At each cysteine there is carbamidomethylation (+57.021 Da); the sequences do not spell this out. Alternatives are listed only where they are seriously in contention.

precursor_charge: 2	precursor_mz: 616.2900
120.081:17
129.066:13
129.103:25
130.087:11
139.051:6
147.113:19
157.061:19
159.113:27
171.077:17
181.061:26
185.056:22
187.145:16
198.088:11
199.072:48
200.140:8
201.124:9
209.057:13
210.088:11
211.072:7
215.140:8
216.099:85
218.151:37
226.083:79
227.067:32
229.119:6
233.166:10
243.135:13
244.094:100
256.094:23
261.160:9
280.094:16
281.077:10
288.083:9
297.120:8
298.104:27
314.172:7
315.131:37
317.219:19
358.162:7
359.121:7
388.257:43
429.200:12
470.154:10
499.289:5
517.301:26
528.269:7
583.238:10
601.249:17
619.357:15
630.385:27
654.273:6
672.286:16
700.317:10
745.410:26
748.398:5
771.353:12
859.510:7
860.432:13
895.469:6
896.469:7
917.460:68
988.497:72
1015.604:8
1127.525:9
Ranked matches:
  NEAGDDLEAVAK 0.90
Modified residues: none
Theoretical neutral mass: 1230.5728 Da
Precursor mass error: -6.0 ppm
Matched intensity: 66%
Organism: Homo sapiens
Precursor neutral mass: 1230.565 Da
Peak annotations:
  129.07 int AG
  129.10 y1-H2O
  130.09 y1-NH3
  147.11 y1
  200.14 y2-H2O
  201.12 y2-NH3
  215.14 int LE-CO
  216.10 a2
  218.15 y2
  226.08 b2-H2O
  227.07 b2-NH3
  229.12 int DL
  243.14 int LE
  244.09 b2
  288.08 int GDD
  297.12 b3-H2O
  298.10 b3-NH3
  314.17 int LEA
  315.13 b3
  317.22 y3
  358.16 int DLE
  359.12 int AGDD
  388.26 y4
  429.20 int DLEA
  470.15 b5-NH3
  499.29 y5-H2O
  517.30 y5
  630.39 y6
  745.41 y7
  860.43 y8
  917.46 y9
  988.50 y10

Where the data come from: Organism of origin: Homo sapiens. Fragmentation method: HCD.